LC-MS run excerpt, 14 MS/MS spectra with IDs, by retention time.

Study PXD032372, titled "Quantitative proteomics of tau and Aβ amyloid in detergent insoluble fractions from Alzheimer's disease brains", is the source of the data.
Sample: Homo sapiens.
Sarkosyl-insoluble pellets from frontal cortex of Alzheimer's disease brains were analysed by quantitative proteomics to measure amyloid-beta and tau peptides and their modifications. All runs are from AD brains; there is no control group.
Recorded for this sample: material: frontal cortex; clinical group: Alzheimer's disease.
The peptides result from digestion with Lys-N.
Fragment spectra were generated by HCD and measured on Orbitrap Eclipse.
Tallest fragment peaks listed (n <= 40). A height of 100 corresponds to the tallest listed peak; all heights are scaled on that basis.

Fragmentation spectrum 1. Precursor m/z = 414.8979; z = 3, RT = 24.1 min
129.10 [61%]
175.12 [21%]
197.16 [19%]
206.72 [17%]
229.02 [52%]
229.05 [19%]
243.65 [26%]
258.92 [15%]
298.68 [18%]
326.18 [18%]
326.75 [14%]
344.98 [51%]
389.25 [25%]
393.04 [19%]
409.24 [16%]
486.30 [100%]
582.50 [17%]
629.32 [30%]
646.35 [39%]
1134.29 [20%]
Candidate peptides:
* KQLSGDQPTIR 90%
Peak labels:
129.10 [61%] <?>
175.12 [21%] <y1>
197.16 [19%] <?>
206.72 [17%] <?>
229.02 [52%] <?>
229.05 [19%] <?>
243.65 [26%] <y4²⁺>
258.92 [15%] <?>
298.68 [18%] <y5-H2O²⁺>
326.18 [18%] <?>
326.75 [14%] <?>
344.98 [51%] <?>
389.25 [25%] <y3>
393.04 [19%] <?>
409.24 [16%] <?>
486.30 [100%] <y4>
582.50 [17%] <?>
629.32 [30%] <b6>
646.35 [39%] <?>
1134.29 [20%] <?>

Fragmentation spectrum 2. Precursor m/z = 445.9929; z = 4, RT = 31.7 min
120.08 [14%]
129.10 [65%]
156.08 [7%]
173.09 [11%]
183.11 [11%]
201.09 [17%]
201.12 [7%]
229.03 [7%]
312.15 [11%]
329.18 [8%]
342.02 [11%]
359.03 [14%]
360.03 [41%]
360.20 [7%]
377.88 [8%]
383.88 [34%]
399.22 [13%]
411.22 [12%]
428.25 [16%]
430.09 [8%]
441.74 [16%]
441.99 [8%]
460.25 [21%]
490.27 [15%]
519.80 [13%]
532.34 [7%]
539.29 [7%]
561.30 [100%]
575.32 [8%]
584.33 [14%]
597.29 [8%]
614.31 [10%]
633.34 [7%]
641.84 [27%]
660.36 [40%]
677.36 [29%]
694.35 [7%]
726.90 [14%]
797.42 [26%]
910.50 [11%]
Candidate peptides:
* KAEVADEKLHVTVRDA 99%
Peak labels:
120.08 [14%] <?>
129.10 [65%] <?>
156.08 [7%] <?>
173.09 [11%] <int(AE-CO)>
183.11 [11%] <b2-NH3>
201.09 [17%] <int(AE)>
201.12 [7%] <int(VT)>
229.03 [7%] <?>
312.15 [11%] <b3-NH3>
329.18 [8%] <b3>
342.02 [11%] <?>
359.03 [14%] <?>
360.03 [41%] <?>
360.20 [7%] <?>
377.88 [8%] <?>
383.88 [34%] <?>
399.22 [13%] <y7²⁺>
411.22 [12%] <b4-NH3>
428.25 [16%] <b4>
430.09 [8%] <?>
441.74 [16%] <p-NH3⁴⁺>
441.99 [8%] <p-NH3⁴⁺ M+1>
460.25 [21%] <y4>
490.27 [15%] <?>
519.80 [13%] <y9²⁺>
532.34 [7%] <?>
539.29 [7%] <?>
561.30 [100%] <y5>
575.32 [8%] <y10-H2O²⁺>
584.33 [14%] <y10²⁺>
597.29 [8%] <b6-NH3>
614.31 [10%] <b6>
633.34 [7%] <?>
641.84 [27%] <y11²⁺>
660.36 [40%] <y6>
677.36 [29%] <y12²⁺>
694.35 [7%] <?>
726.90 [14%] <y13²⁺>
797.42 [26%] <y7>
910.50 [11%] <y8>

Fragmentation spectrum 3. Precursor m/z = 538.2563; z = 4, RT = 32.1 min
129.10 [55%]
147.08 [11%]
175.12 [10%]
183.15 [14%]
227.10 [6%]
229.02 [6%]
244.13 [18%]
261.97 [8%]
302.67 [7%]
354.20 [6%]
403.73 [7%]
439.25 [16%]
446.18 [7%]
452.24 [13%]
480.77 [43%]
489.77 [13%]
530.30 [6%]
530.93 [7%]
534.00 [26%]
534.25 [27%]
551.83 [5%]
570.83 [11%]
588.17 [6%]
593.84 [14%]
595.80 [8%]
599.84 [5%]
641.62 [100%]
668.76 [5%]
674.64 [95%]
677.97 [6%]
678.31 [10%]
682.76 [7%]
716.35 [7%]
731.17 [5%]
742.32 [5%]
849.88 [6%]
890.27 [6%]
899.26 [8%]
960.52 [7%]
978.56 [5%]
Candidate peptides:
* KVGC(cam)DREDSAEAVEC(cam)LRR 90%
Peak labels:
129.10 [55%] <?>
147.08 [11%] <?>
175.12 [10%] <y1>
183.15 [14%] <?>
227.10 [6%] <?>
229.02 [6%] <?>
244.13 [18%] <?>
261.97 [8%] <?>
302.67 [7%] <y4²⁺>
354.20 [6%] <?>
403.73 [7%] <?>
439.25 [16%] <?>
446.18 [7%] <?>
452.24 [13%] <y7²⁺>
480.77 [43%] <?>
489.77 [13%] <?>
530.30 [6%] <?>
530.93 [7%] <y13³⁺>
534.00 [26%] <p-NH3⁴⁺>
534.25 [27%] <p-NH3⁴⁺ M+1>
551.83 [5%] <?>
570.83 [11%] <?>
588.17 [6%] <?>
593.84 [14%] <?>
595.80 [8%] <y10²⁺>
599.84 [5%] <?>
641.62 [100%] <y16³⁺>
668.76 [5%] <?>
674.64 [95%] <y17³⁺>
677.97 [6%] <?>
678.31 [10%] <?>
682.76 [7%] <?>
716.35 [7%] <b6>
731.17 [5%] <?>
742.32 [5%] <?>
849.88 [6%] <?>
890.27 [6%] <?>
899.26 [8%] <?>
960.52 [7%] <?>
978.56 [5%] <?>

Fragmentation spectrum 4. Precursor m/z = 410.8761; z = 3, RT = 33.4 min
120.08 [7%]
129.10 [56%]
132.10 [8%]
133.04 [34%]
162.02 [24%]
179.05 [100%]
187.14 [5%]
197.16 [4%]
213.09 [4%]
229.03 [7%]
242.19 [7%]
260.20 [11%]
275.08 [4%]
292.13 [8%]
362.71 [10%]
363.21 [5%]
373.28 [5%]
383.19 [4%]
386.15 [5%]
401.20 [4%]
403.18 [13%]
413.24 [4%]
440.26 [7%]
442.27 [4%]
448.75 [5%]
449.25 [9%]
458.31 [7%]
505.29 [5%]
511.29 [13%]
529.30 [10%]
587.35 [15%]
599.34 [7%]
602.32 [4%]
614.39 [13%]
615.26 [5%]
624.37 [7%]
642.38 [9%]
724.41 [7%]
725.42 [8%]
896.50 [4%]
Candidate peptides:
* KNC(cam)PDQDLKI 90%
Peak labels:
120.08 [7%] <?>
129.10 [56%] <?>
132.10 [8%] <y1>
133.04 [34%] <C(cam) immonium>
162.02 [24%] <?>
179.05 [100%] <?>
187.14 [5%] <y3²⁺>
197.16 [4%] <?>
213.09 [4%] <?>
229.03 [7%] <?>
242.19 [7%] <y2-H2O>
260.20 [11%] <y2>
275.08 [4%] <?>
292.13 [8%] <?>
362.71 [10%] <?>
363.21 [5%] <?>
373.28 [5%] <y3>
383.19 [4%] <?>
386.15 [5%] <b3-NH3>
401.20 [4%] <?>
403.18 [13%] <b3>
413.24 [4%] <?>
440.26 [7%] <?>
442.27 [4%] <?>
448.75 [5%] <?>
449.25 [9%] <?>
458.31 [7%] <?>
505.29 [5%] <?>
511.29 [13%] <?>
529.30 [10%] <?>
587.35 [15%] <?>
599.34 [7%] <y5-NH3>
602.32 [4%] <?>
614.39 [13%] <?>
615.26 [5%] <b5>
624.37 [7%] <?>
642.38 [9%] <?>
724.41 [7%] <?>
725.42 [8%] <?>
896.50 [4%] <?>
Probable co-eluting peptide: KRTAATLATHELRAV (4+, m/z 410.24): y4 458.31, y5 587.35, y6 724.41, y8 896.50

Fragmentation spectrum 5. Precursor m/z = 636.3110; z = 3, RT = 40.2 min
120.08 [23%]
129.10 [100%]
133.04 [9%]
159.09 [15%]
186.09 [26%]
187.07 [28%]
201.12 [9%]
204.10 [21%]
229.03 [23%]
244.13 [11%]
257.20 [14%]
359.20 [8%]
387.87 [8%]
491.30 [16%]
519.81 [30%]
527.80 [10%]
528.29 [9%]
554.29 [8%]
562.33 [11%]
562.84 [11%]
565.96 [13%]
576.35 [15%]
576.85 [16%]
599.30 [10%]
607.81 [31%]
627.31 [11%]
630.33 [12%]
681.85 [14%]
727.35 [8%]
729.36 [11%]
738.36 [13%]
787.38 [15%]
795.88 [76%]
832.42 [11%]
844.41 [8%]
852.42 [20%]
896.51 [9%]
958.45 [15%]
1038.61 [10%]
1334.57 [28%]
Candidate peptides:
* KKPVRVC(cam)DAC(cam)FNDLQG 90%
Peak labels:
120.08 [23%] <F immonium>
129.10 [100%] <b2²⁺>
133.04 [9%] <C(cam) immonium>
159.09 [15%] <?>
186.09 [26%] <y2-H2O>
187.07 [28%] <y2-NH3>
201.12 [9%] <?>
204.10 [21%] <y2>
229.03 [23%] <?>
244.13 [11%] <?>
257.20 [14%] <b2>
359.20 [8%] <?>
387.87 [8%] <?>
491.30 [16%] <?>
519.81 [30%] <?>
527.80 [10%] <b9²⁺>
528.29 [9%] <?>
554.29 [8%] <?>
562.33 [11%] <?>
562.84 [11%] <?>
565.96 [13%] <?>
576.35 [15%] <?>
576.85 [16%] <?>
599.30 [10%] <b10-NH3²⁺>
607.81 [31%] <b10²⁺>
627.31 [11%] <?>
630.33 [12%] <?>
681.85 [14%] <?>
727.35 [8%] <int(PVRVC(cam)D)>
729.36 [11%] <b12-H2O²⁺>
738.36 [13%] <b12²⁺>
787.38 [15%] <b13-NH3²⁺>
795.88 [76%] <b13²⁺>
832.42 [11%] <?>
844.41 [8%] <?>
852.42 [20%] <b14²⁺>
896.51 [9%] <?>
958.45 [15%] <?>
1038.61 [10%] <?>
1334.57 [28%] <?>

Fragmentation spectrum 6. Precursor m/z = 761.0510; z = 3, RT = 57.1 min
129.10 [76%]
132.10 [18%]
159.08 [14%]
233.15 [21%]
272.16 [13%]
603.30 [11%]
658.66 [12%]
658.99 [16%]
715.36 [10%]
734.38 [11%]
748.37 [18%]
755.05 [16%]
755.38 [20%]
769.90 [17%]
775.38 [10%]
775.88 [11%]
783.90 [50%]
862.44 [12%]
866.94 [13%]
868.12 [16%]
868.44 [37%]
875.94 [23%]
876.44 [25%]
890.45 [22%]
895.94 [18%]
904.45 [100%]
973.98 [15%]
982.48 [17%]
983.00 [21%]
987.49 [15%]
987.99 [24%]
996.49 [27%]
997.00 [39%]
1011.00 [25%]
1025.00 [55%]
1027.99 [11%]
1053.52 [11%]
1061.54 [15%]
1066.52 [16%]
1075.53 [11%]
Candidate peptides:
* KVAFRDC(cam)EGRYLAPSGPSGTL 90%
Peak labels:
129.10 [76%] <?>
132.10 [18%] <y1>
159.08 [14%] <int(GT)>
233.15 [21%] <y2>
272.16 [13%] <y3-H2O>
603.30 [11%] <?>
658.66 [12%] <?>
658.99 [16%] <?>
715.36 [10%] <y8>
734.38 [11%] <?>
748.37 [18%] <b12²⁺>
755.05 [16%] <p-H2O³⁺>
755.38 [20%] <p-NH3³⁺>
769.90 [17%] <?>
775.38 [10%] <b13-NH3²⁺>
775.88 [11%] <b13-NH3²⁺ M+1>
783.90 [50%] <b13²⁺>
862.44 [12%] <?>
866.94 [13%] <b15-H2O²⁺>
868.12 [16%] <?>
868.44 [37%] <?>
875.94 [23%] <b15²⁺>
876.44 [25%] <?>
890.45 [22%] <?>
895.94 [18%] <b16-NH3²⁺>
904.45 [100%] <b16²⁺>
973.98 [15%] <?>
982.48 [17%] <?>
983.00 [21%] <?>
987.49 [15%] <b18-H2O²⁺>
987.99 [24%] <b18-NH3²⁺>
996.49 [27%] <b18²⁺>
997.00 [39%] <b18²⁺ M+1>
1011.00 [25%] <?>
1025.00 [55%] <b19²⁺>
1027.99 [11%] <?>
1053.52 [11%] <?>
1061.54 [15%] <?>
1066.52 [16%] <b20-H2O²⁺>
1075.53 [11%] <b20²⁺>

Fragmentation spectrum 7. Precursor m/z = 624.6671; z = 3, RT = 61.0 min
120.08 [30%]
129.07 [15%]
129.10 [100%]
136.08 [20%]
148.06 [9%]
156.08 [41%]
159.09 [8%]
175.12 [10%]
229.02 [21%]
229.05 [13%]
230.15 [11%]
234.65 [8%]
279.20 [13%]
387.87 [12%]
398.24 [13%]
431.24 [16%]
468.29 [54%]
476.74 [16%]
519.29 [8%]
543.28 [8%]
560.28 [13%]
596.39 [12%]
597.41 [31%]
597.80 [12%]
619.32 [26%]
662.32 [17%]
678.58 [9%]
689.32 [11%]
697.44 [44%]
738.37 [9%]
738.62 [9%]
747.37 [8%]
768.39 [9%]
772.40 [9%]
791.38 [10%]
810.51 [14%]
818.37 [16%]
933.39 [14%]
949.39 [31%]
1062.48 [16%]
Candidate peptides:
* KAEDNFEDIITKPPVR 90%
Peak labels:
120.08 [30%] <F immonium>
129.07 [15%] <?>
129.10 [100%] <?>
136.08 [20%] <?>
148.06 [9%] <?>
156.08 [41%] <?>
159.09 [8%] <?>
175.12 [10%] <y1>
229.02 [21%] <?>
229.05 [13%] <?>
230.15 [11%] <?>
234.65 [8%] <y4²⁺>
279.20 [13%] <?>
387.87 [12%] <?>
398.24 [13%] <?>
431.24 [16%] <?>
468.29 [54%] <y4>
476.74 [16%] <?>
519.29 [8%] <?>
543.28 [8%] <?>
560.28 [13%] <?>
596.39 [12%] <y5>
597.41 [31%] <?>
597.80 [12%] <?>
619.32 [26%] <?>
662.32 [17%] <?>
678.58 [9%] <?>
689.32 [11%] <?>
697.44 [44%] <y6>
738.37 [9%] <?>
738.62 [9%] <?>
747.37 [8%] <?>
768.39 [9%] <?>
772.40 [9%] <y13²⁺>
791.38 [10%] <?>
810.51 [14%] <y7>
818.37 [16%] <?>
933.39 [14%] <?>
949.39 [31%] <b8>
1062.48 [16%] <b9>

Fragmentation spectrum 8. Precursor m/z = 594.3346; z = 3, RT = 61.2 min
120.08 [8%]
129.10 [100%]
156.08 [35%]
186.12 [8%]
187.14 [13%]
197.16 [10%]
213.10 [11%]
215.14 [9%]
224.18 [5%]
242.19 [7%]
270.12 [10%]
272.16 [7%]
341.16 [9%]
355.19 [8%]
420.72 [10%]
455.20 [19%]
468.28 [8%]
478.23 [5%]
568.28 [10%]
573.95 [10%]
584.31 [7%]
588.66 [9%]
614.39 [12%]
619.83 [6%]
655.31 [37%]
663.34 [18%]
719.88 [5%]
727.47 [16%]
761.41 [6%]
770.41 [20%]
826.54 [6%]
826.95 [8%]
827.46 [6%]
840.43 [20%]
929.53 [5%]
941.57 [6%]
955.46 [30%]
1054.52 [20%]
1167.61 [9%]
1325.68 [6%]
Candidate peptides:
* KLTLSALVDGKSINAGGH 99%
Peak labels:
120.08 [8%] <?>
129.10 [100%] <?>
156.08 [35%] <y1>
186.12 [8%] <int(GK)>
187.14 [13%] <int(LT-CO)>
197.16 [10%] <?>
213.10 [11%] <y2>
215.14 [9%] <int(LT)>
224.18 [5%] <b2-H2O>
242.19 [7%] <b2>
270.12 [10%] <y3>
272.16 [7%] <int(LSA)>
341.16 [9%] <y4>
355.19 [8%] <?>
420.72 [10%] <y9²⁺>
455.20 [19%] <y5>
468.28 [8%] <?>
478.23 [5%] <y10²⁺>
568.28 [10%] <y6>
573.95 [10%] <?>
584.31 [7%] <y12²⁺>
588.66 [9%] <p-NH3³⁺>
614.39 [12%] <b6>
619.83 [6%] <y13²⁺>
655.31 [37%] <y7>
663.34 [18%] <y14²⁺>
719.88 [5%] <y15²⁺>
727.47 [16%] <b7>
761.41 [6%] <y16-H2O²⁺>
770.41 [20%] <y16²⁺>
826.54 [6%] <b8>
826.95 [8%] <y17²⁺>
827.46 [6%] <?>
840.43 [20%] <y9>
929.53 [5%] <?>
941.57 [6%] <b9>
955.46 [30%] <y10>
1054.52 [20%] <y11>
1167.61 [9%] <y12>
1325.68 [6%] <y14>

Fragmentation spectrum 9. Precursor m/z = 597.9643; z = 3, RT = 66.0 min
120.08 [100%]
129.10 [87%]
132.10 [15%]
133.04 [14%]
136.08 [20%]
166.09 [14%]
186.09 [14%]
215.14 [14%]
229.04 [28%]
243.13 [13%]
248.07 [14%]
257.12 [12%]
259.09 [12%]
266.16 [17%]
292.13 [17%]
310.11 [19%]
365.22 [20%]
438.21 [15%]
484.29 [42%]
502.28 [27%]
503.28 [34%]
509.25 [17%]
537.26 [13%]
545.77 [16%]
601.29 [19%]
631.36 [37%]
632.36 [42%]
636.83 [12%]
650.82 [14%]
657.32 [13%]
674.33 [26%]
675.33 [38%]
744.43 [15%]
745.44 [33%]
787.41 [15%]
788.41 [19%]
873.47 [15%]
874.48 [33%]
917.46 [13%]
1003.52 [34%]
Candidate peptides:
* KAKDDSELEGQVISC(cam)L 90%
Peak labels:
120.08 [100%] <?>
129.10 [87%] <?>
132.10 [15%] <y1>
133.04 [14%] <C(cam) immonium>
136.08 [20%] <?>
166.09 [14%] <?>
186.09 [14%] <?>
215.14 [14%] <?>
229.04 [28%] <?>
243.13 [13%] <?>
248.07 [14%] <?>
257.12 [12%] <?>
259.09 [12%] <?>
266.16 [17%] <?>
292.13 [17%] <y2>
310.11 [19%] <?>
365.22 [20%] <?>
438.21 [15%] <?>
484.29 [42%] <?>
502.28 [27%] <?>
503.28 [34%] <?>
509.25 [17%] <?>
537.26 [13%] <b10²⁺>
545.77 [16%] <?>
601.29 [19%] <b11²⁺>
631.36 [37%] <?>
632.36 [42%] <?>
636.83 [12%] <?>
650.82 [14%] <b12²⁺>
657.32 [13%] <?>
674.33 [26%] <?>
675.33 [38%] <?>
744.43 [15%] <?>
745.44 [33%] <?>
787.41 [15%] <?>
788.41 [19%] <?>
873.47 [15%] <?>
874.48 [33%] <?>
917.46 [13%] <?>
1003.52 [34%] <?>

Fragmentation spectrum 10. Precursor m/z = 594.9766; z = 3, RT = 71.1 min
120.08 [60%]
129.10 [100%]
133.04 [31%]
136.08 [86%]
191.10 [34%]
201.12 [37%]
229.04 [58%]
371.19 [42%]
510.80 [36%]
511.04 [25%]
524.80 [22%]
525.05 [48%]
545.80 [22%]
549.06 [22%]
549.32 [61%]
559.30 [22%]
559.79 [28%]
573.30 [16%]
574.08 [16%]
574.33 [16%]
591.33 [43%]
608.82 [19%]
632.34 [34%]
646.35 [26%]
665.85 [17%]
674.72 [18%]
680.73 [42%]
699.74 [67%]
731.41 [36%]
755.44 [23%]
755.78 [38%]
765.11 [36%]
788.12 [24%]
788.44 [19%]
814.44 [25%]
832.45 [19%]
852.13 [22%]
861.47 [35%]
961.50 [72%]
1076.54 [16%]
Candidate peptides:
* KVAGHSLGYGFVNYVTA 90%
Peak labels:
120.08 [60%] <F immonium>
129.10 [100%] <?>
133.04 [31%] <?>
136.08 [86%] <Y immonium>
191.10 [34%] <y2>
201.12 [37%] <?>
229.04 [58%] <?>
371.19 [42%] <?>
510.80 [36%] <?>
511.04 [25%] <?>
524.80 [22%] <?>
525.05 [48%] <?>
545.80 [22%] <?>
549.06 [22%] <?>
549.32 [61%] <?>
559.30 [22%] <b11²⁺>
559.79 [28%] <b11²⁺ M+1>
573.30 [16%] <?>
574.08 [16%] <?>
574.33 [16%] <?>
591.33 [43%] <?>
608.82 [19%] <b12²⁺>
632.34 [34%] <?>
646.35 [26%] <?>
665.85 [17%] <b13²⁺>
674.72 [18%] <?>
680.73 [42%] <?>
699.74 [67%] <?>
731.41 [36%] <?>
755.44 [23%] <?>
755.78 [38%] <?>
765.11 [36%] <?>
788.12 [24%] <?>
788.44 [19%] <?>
814.44 [25%] <?>
832.45 [19%] <?>
852.13 [22%] <?>
861.47 [35%] <?>
961.50 [72%] <?>
1076.54 [16%] <?>

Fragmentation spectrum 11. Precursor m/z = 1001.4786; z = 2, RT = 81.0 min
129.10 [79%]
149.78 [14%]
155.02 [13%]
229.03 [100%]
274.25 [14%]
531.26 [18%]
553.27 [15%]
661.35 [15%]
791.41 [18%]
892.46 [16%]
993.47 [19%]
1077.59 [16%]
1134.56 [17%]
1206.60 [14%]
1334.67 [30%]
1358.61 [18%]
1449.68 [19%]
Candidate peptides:
* KC(cam)LELFTELAEDKENY 90%
Peak labels:
129.10 [79%] <?>
149.78 [14%] <?>
155.02 [13%] <?>
229.03 [100%] <?>
274.25 [14%] <?>
531.26 [18%] <b4>
553.27 [15%] <y4>
661.35 [15%] <?>
791.41 [18%] <b6>
892.46 [16%] <b7>
993.47 [19%] <?>
1077.59 [16%] <?>
1134.56 [17%] <?>
1206.60 [14%] <?>
1334.67 [30%] <b11>
1358.61 [18%] <y11>
1449.68 [19%] <b12>

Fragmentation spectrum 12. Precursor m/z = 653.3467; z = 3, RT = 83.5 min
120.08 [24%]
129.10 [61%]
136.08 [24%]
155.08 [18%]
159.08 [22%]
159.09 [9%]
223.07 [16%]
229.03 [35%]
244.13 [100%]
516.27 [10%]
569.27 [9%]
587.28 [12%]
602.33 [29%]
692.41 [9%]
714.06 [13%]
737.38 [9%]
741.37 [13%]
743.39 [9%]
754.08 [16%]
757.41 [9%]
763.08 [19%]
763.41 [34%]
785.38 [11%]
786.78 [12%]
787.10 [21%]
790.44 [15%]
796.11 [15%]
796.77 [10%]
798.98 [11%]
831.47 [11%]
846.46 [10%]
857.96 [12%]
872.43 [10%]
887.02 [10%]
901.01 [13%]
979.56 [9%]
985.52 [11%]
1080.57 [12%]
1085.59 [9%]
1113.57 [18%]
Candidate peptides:
* KSLC(cam)IPFKPLC(cam)ELQPGA 90%
Peak labels:
120.08 [24%] <F immonium>
129.10 [61%] <?>
136.08 [24%] <?>
155.08 [18%] <?>
159.08 [22%] <?>
159.09 [9%] <?>
223.07 [16%] <?>
229.03 [35%] <?>
244.13 [100%] <y3>
516.27 [10%] <?>
569.27 [9%] <?>
587.28 [12%] <?>
602.33 [29%] <b5>
692.41 [9%] <?>
714.06 [13%] <?>
737.38 [9%] <b12²⁺>
741.37 [13%] <?>
743.39 [9%] <int(PFKPLC(cam))>
754.08 [16%] <?>
757.41 [9%] <?>
763.08 [19%] <?>
763.41 [34%] <?>
785.38 [11%] <?>
786.78 [12%] <?>
787.10 [21%] <?>
790.44 [15%] <?>
796.11 [15%] <?>
796.77 [10%] <?>
798.98 [11%] <?>
831.47 [11%] <?>
846.46 [10%] <b7>
857.96 [12%] <b14²⁺>
872.43 [10%] <?>
887.02 [10%] <?>
901.01 [13%] <?>
979.56 [9%] <?>
985.52 [11%] <?>
1080.57 [12%] <?>
1085.59 [9%] <?>
1113.57 [18%] <?>

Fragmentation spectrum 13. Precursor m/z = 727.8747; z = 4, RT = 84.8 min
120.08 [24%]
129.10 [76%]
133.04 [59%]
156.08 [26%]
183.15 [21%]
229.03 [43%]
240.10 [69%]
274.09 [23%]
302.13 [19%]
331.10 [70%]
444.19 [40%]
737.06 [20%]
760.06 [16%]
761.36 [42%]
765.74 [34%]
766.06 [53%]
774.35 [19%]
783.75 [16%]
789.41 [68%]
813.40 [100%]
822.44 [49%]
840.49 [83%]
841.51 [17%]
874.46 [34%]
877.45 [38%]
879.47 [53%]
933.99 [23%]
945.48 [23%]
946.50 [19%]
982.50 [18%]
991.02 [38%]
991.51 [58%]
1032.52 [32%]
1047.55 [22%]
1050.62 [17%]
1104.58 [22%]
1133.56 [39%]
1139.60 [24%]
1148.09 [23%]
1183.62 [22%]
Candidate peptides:
* (ac)-AC(cam)GLVASNLNLKPGEC(cam)LRVRGEVAPDA 90%
Peak labels:
120.08 [24%] <?>
129.10 [76%] <?>
133.04 [59%] <C(cam) immonium>
156.08 [26%] <?>
183.15 [21%] <?>
229.03 [43%] <?>
240.10 [69%] <?>
274.09 [23%] <b2>
302.13 [19%] <y3>
331.10 [70%] <b3>
444.19 [40%] <b4>
737.06 [20%] <?>
760.06 [16%] <?>
761.36 [42%] <?>
765.74 [34%] <y21³⁺>
766.06 [53%] <?>
774.35 [19%] <?>
783.75 [16%] <?>
789.41 [68%] <y22³⁺>
813.40 [100%] <y15²⁺>
822.44 [49%] <y23³⁺>
840.49 [83%] <?>
841.51 [17%] <?>
874.46 [34%] <?>
877.45 [38%] <y16²⁺>
879.47 [53%] <?>
933.99 [23%] <y17²⁺>
945.48 [23%] <?>
946.50 [19%] <?>
982.50 [18%] <y18-NH3²⁺>
991.02 [38%] <y18²⁺>
991.51 [58%] <y18²⁺ M+1>
1032.52 [32%] <?>
1047.55 [22%] <y19²⁺>
1050.62 [17%] <?>
1104.58 [22%] <y20²⁺>
1133.56 [39%] <?>
1139.60 [24%] <y21-NH3²⁺>
1148.09 [23%] <y21²⁺>
1183.62 [22%] <y22²⁺>

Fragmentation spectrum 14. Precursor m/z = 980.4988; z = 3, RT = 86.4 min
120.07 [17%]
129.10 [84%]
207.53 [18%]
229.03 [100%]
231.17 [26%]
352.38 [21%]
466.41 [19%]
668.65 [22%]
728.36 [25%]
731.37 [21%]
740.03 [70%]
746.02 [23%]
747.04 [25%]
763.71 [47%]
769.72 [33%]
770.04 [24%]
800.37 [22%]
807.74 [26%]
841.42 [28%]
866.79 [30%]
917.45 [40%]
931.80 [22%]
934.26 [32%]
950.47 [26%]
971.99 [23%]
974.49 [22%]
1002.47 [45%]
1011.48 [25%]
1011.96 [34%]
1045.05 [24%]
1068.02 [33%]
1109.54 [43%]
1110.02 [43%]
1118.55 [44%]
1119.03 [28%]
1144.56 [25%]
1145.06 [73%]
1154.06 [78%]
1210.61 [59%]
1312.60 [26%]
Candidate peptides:
* KAVVKTFHETLDC(cam)C(cam)GSSTLTALTTSVL 90%
Peak labels:
120.07 [17%] <?>
129.10 [84%] <?>
207.53 [18%] <?>
229.03 [100%] <?>
231.17 [26%] <y2>
352.38 [21%] <?>
466.41 [19%] <?>
668.65 [22%] <?>
728.36 [25%] <?>
731.37 [21%] <?>
740.03 [70%] <?>
746.02 [23%] <?>
747.04 [25%] <?>
763.71 [47%] <?>
769.72 [33%] <?>
770.04 [24%] <?>
800.37 [22%] <?>
807.74 [26%] <?>
841.42 [28%] <?>
866.79 [30%] <?>
917.45 [40%] <b16²⁺>
931.80 [22%] <?>
934.26 [32%] <?>
950.47 [26%] <?>
971.99 [23%] <?>
974.49 [22%] <p-H2O³⁺>
1002.47 [45%] <b18-H2O²⁺>
1011.48 [25%] <b18²⁺>
1011.96 [34%] <?>
1045.05 [24%] <?>
1068.02 [33%] <b19²⁺>
1109.54 [43%] <b20-H2O²⁺>
1110.02 [43%] <b20-NH3²⁺>
1118.55 [44%] <b20²⁺>
1119.03 [28%] <?>
1144.56 [25%] <?>
1145.06 [73%] <b21-H2O²⁺>
1154.06 [78%] <b21²⁺>
1210.61 [59%] <b22²⁺>
1312.60 [26%] <?>